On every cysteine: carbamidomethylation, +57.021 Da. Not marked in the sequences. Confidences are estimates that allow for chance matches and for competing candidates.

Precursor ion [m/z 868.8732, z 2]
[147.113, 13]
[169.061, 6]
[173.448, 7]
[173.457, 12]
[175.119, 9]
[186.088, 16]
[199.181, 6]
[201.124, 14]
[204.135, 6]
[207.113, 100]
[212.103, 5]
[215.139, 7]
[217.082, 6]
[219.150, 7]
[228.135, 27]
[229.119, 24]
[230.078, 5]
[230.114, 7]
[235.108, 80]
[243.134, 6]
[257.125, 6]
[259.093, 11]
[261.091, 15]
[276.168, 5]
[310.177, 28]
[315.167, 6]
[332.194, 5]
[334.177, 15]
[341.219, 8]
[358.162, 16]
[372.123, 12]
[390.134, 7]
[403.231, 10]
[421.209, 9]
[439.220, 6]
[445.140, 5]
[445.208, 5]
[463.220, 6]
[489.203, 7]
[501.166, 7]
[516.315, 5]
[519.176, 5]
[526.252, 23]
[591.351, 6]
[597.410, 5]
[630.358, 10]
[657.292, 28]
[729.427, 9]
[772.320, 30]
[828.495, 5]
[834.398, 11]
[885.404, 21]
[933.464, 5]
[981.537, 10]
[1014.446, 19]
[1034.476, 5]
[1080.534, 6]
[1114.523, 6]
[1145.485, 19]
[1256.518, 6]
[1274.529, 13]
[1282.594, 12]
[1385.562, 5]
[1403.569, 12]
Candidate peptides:
  SFVEEMEIDMSEYK	almost certain
Modified residues: none
Precursor error: -0.1 ppm
Bonds covered: 12 of 13
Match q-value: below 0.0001
Protein match: Phosphatidylserine decarboxylase proenzyme (psd, Q8RGF2)
Precursor neutral mass: 1735.732 Da
Stretches of unproven order: S1-F2
Peaks accounted for:
[147.113, 13] "y1"
[169.061, 6] "unknown"
[173.448, 7] "unknown"
[173.457, 12] "unknown"
[175.119, 9] "unknown"
[186.088, 16] "unknown"
[199.181, 6] "unknown"
[201.124, 14] "internal VE-CO"
[204.135, 6] "unknown"
[207.113, 100] "a2"
[212.103, 5] "unknown"
[215.139, 7] "internal EI-CO"
[217.082, 6] "internal SE"
[219.150, 7] "unknown"
[228.135, 27] "unknown"
[229.119, 24] "internal VE"
[230.078, 5] "unknown"
[230.114, 7] "unknown"
[235.108, 80] "b2"
[243.134, 6] "internal EI"
[257.125, 6] "unknown"
[259.093, 11] "internal EE"
[261.091, 15] "internal EM"
[276.168, 5] "unknown"
[310.177, 28] "y2"
[315.167, 6] "unknown"
[332.194, 5] "unknown"
[334.177, 15] "b3"
[341.219, 8] "unknown"
[358.162, 16] "internal VEE"
[372.123, 12] "internal EEM-H2O"
[390.134, 7] "internal EEM"
[403.231, 10] "unknown"
[421.209, 9] "y3-H2O"
[439.220, 6] "y3"
[445.140, 5] "unknown"
[445.208, 5] "b4-H2O"
[463.220, 6] "b4"
[489.203, 7] "internal VEEM"
[501.166, 7] "unknown"
[516.315, 5] "unknown"
[519.176, 5] "internal EEME"
[526.252, 23] "y4"
[591.351, 6] "unknown"
[597.410, 5] "unknown"
[630.358, 10] "unknown"
[657.292, 28] "y5"
[729.427, 9] "unknown"
[772.320, 30] "y6"
[828.495, 5] "unknown"
[834.398, 11] "unknown"
[885.404, 21] "y7"
[933.464, 5] "unknown"
[981.537, 10] "unknown"
[1014.446, 19] "y8"
[1034.476, 5] "unknown"
[1080.534, 6] "unknown"
[1114.523, 6] "unknown"
[1145.485, 19] "y9"
[1256.518, 6] "y10-H2O"
[1274.529, 13] "y10"
[1282.594, 12] "unknown"
[1385.562, 5] "y11-H2O"
[1403.569, 12] "y11"

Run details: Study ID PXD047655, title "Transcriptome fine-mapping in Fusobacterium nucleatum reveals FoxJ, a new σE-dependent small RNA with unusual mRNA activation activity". Source species: Fusobacterium nucleatum subsp. nucleatum ATCC 23726. Experimental condition: strain: ATCC 23726; material: cells; genome: NZ_CP028109.1. The digest was prepared with trypsin. These are HCD spectra acquired on Orbitrap Fusion.